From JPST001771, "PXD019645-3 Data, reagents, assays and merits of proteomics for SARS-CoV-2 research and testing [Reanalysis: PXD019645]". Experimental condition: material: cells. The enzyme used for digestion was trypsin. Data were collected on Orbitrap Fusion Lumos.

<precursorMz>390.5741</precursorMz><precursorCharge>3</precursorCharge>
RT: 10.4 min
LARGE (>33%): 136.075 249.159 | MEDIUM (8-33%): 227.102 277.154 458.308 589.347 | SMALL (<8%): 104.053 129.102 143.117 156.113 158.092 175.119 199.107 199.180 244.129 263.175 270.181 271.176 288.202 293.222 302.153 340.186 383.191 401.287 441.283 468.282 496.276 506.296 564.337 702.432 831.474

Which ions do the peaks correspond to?
y1 +R	175.119
y2 +I	288.202
y3 +L	401.287
y4 +G	458.308
y5 +M	589.347
y6 +L	702.432
y7 +E	831.474
b4	468.282
y1-NH3	158.092
y2-NH3	271.176
y4-NH3	441.283
b5-NH3	564.337
int(LMG)	302.153
int(PEL)	340.186
imm(M)	104.053

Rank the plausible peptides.
LKPELMGLIR 0.99

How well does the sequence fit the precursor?
The calculated m/z comes out at 390.5740, for an error of +0.2 ppm.